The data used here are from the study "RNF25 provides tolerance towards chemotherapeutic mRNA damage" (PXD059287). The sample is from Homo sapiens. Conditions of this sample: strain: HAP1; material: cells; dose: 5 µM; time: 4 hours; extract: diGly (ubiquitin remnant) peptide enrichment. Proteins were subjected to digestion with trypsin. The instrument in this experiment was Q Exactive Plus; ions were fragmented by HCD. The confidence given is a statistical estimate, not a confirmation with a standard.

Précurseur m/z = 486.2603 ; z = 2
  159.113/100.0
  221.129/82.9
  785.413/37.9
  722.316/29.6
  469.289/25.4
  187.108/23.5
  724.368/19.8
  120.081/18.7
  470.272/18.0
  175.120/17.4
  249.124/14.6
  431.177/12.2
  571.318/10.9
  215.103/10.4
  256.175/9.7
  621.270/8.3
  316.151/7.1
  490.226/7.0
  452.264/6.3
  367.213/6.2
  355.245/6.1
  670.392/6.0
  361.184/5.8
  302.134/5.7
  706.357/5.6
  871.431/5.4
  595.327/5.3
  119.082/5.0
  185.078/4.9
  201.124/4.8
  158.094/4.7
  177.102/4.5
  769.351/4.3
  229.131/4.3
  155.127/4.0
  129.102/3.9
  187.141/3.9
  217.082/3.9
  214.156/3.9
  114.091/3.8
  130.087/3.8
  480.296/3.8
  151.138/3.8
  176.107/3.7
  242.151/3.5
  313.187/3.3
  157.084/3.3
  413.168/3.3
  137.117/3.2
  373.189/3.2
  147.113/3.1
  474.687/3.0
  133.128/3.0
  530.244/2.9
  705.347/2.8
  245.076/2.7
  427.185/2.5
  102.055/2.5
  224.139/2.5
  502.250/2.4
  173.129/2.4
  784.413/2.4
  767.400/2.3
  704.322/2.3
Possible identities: {"SVDVTDVTK(+8.01)": "99%"}
PTMs: a heavy SILAC label on K9
Formula: C34[13C]6H70N8[15N]2O17
Calculated mass: 970.5062 Da
Error: -0.2 ppm
Bond coverage: 7 of 8
From protein: Lysine-specific demethylase PHF2 (PHF2, O75151)
Order not fixed by the main ion series: S1-V2
What each peak is:
  159.113/100.0 "a2"
  221.129/82.9 "?"
  785.413/37.9 "y7"
  722.316/29.6 "?"
  469.289/25.4 "?"
  187.108/23.5 "b2"
  724.368/19.8 "?"
  120.081/18.7 "?"
  470.272/18.0 "y4"
  175.120/17.4 "?"
  249.124/14.6 "?"
  431.177/12.2 "internal-DVTD"
  571.318/10.9 "y5"
  215.103/10.4 "?"
  256.175/9.7 "y2"
  621.270/8.3 "?"
  316.151/7.1 "internal-DVT"
  490.226/7.0 "?"
  452.264/6.3 "y4-H2O"
  367.213/6.2 "?"
  355.245/6.1 "y3"
  670.392/6.0 "y6"
  361.184/5.8 "?"
  302.134/5.7 "b3"
  706.357/5.6 "?"
  871.431/5.4 "?"
  595.327/5.3 "?"
  119.082/5.0 "?"
  185.078/4.9 "?"
  201.124/4.8 "?"
  158.094/4.7 "?"
  177.102/4.5 "?"
  769.351/4.3 "?"
  229.131/4.3 "?"
  155.127/4.0 "y1"
  129.102/3.9 "?"
  187.141/3.9 "?"
  217.082/3.9 "?"
  214.156/3.9 "?"
  114.091/3.8 "?"
  130.087/3.8 "?"
  480.296/3.8 "?"
  151.138/3.8 "?"
  176.107/3.7 "?"
  242.151/3.5 "?"
  313.187/3.3 "?"
  157.084/3.3 "?"
  413.168/3.3 "?"
  137.117/3.2 "y1-H2O"
  373.189/3.2 "?"
  147.113/3.1 "?"
  474.687/3.0 "?"
  133.128/3.0 "?"
  530.244/2.9 "?"
  705.347/2.8 "?"
  245.076/2.7 "?"
  427.185/2.5 "?"
  102.055/2.5 "?"
  224.139/2.5 "?"
  502.250/2.4 "b5"
  173.129/2.4 "?"
  784.413/2.4 "?"
  767.400/2.3 "y7-H2O"
  704.322/2.3 "?"